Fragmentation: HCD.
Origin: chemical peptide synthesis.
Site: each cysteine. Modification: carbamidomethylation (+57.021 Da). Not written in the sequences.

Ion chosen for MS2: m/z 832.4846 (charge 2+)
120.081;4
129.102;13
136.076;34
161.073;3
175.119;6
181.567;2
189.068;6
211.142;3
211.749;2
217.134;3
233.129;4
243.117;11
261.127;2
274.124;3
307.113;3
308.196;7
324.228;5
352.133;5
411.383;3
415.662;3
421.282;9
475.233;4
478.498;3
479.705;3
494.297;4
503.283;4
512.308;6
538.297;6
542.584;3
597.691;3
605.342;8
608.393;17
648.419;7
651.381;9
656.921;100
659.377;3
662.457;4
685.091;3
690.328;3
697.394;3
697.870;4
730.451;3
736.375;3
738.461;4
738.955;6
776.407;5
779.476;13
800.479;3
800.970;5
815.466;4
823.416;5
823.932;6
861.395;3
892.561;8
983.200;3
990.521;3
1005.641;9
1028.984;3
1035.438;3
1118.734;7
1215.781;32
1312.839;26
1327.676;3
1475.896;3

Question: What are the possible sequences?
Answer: GMYPPLLLKIYLSR
How sure: 0.99

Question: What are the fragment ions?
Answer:
  136.076 immonium Y
  161.073 a2
  175.119 y1
  189.068 b2
  211.142 internal-PL
  308.196 internal-PPL
  324.228 internal-PLL
  352.133 b3
  421.282 internal-PPLL
  538.297 y4
  608.393 y10^2+
  651.381 y5
  656.921 y11^2+
  662.457 internal-PPLLLK
  779.476 y6
  892.561 y7
  1005.641 y8
  1118.734 y9
  1215.781 y10
  1312.839 y11
  1475.896 y12

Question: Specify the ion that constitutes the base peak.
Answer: The peak at m/z 656.921 is the ion y11^2+, which here means the last 11 residues (PPLLLKIYLSR), charge 2+.

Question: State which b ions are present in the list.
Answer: b2 and b3.